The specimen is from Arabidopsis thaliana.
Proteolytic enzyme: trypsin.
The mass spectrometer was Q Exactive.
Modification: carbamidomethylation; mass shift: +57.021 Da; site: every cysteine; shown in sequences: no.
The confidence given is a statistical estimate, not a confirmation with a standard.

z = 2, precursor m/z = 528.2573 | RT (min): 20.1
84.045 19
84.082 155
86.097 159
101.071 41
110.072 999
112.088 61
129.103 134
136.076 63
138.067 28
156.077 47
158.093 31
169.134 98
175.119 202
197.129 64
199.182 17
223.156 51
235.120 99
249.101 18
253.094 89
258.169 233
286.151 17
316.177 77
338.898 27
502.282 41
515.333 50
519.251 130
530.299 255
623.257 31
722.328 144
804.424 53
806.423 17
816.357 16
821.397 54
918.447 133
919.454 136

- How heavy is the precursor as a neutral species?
  1054.500 Da, i.e. (m/z − 1.00728) × 2.

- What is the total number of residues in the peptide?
  9 amino acid residues.

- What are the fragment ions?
  110.072 is immonium H, 112.088 is immonium R-NH3, 158.093 is y1-NH3, 169.134 is internal PV-CO, 175.119 is y1, 197.129 is internal PV, 235.120 is b2, 316.177 is b3-H2O, 519.251 is precursor-H2O^2, 623.257 is y5, 722.328 is y6, 821.397 is y7, 918.447 is y8, 919.454 is y8 M+1

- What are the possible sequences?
  HPVVNSSCR
Posterior probability: 0.99

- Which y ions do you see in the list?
  y1, y5, y6, y7 and y8.